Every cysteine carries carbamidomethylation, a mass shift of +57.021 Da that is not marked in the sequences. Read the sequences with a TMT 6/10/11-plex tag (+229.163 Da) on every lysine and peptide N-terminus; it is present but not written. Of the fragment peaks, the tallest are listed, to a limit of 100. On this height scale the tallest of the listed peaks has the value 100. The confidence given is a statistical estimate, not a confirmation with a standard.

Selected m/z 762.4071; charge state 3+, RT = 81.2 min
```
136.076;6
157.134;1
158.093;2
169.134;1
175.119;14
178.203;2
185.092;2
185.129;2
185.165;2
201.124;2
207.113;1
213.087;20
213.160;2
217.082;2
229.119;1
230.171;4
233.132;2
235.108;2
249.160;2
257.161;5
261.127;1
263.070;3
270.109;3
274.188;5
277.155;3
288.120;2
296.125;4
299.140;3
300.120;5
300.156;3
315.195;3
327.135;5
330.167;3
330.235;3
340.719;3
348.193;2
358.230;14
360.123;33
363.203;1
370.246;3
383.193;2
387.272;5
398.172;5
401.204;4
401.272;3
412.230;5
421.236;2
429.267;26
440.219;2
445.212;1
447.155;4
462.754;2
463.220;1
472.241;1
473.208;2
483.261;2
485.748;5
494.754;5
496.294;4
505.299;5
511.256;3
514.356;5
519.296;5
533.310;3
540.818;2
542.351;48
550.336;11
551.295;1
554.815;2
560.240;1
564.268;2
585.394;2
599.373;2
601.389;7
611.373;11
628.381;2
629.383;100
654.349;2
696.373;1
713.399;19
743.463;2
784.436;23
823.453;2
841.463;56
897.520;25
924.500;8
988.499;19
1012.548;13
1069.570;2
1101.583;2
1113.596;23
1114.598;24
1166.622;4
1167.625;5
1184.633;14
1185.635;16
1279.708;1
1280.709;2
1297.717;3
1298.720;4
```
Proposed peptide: QALSPDM(ox)LATDLAYYLVR, high, 99%
Modified residues: oxidation on M7
Molecular formula: C100[13C]4H166N23[15N]O31S
Calculated mass: 2284.1976 Da
Mass error: +0.8 ppm
Share of listed intensity explained: 90%
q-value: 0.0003
Protein: Argininosuccinate lyase (Asl, Q91YI0)
Taxon: Mus musculus
Order taken from the database: P5-D6
Assigned peaks: b4 (629.383); b6 (841.463); b3 (542.351); PDM(ox) internal (360.123); b2 (429.267); y7 (897.520); y9 iso1 (1114.598); y6 (784.436); y9 (1113.596); PD internal (213.087); b7 (988.499); y5 (713.399); y10 iso1 (1185.635); b1 (358.230); y1 (175.119); y10 (1184.633); y8 (1012.548); y4 (550.336); b4-H2O (611.373); b7-CH4SO (924.500); a4 (601.389); Imm-Y (136.076); y2 (274.188); a3 (514.356); y3 (387.272); AYY internal (398.172); SPD internal (300.120); y10-H2O iso1 (1167.625); YY internal (327.135); y2-NH3 (257.161); y11 iso1 (1298.720); y10-H2O (1166.622); tag ion (230.171); LATD internal (401.204); SPDM(ox) internal (447.155); y3-NH3 (370.246); a2 (401.272); a1 (330.235); DM(ox) internal (263.070); TDL internal (330.167); DLA internal (300.156); YY-CO internal (299.140); y11 (1297.717); ATD-H2O internal (270.109); LAYY internal (511.256); y4-NH3 (533.310); YL internal (277.155); AY internal (235.108); M(ox)L-CO internal (233.132); YYL internal (440.219); LAY internal (348.193); b6-H2O (823.453); SP internal (185.092); AL internal (185.129); ATD internal (288.120); b8 (1101.583); y1-NH3 (158.093); YL-CO internal (249.160); LS internal (201.124); PDM(ox)L internal (473.208); LV-CO internal (185.165); TD internal (217.082); y11-H2O iso1 (1280.709); LV internal (213.160); DLAY internal (463.220); M(ox)L internal (261.127); DL internal (229.119); AY-CO internal (207.113); y11-H2O (1279.708); AL-CO internal (157.134); y5-NH3 (696.373)

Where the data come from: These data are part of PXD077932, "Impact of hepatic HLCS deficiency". The sample comes from Mus musculus. The sample: run type: fraction series; material: liver; genotype: Hlcs floxed; time: 24 h fasted; tmt mix: eGFP-injected control and iCre-injected Hlcs liver knockout; fraction: 8. The digestion used trypsin. MS instrument: Orbitrap Fusion Lumos | fragmentation: HCD.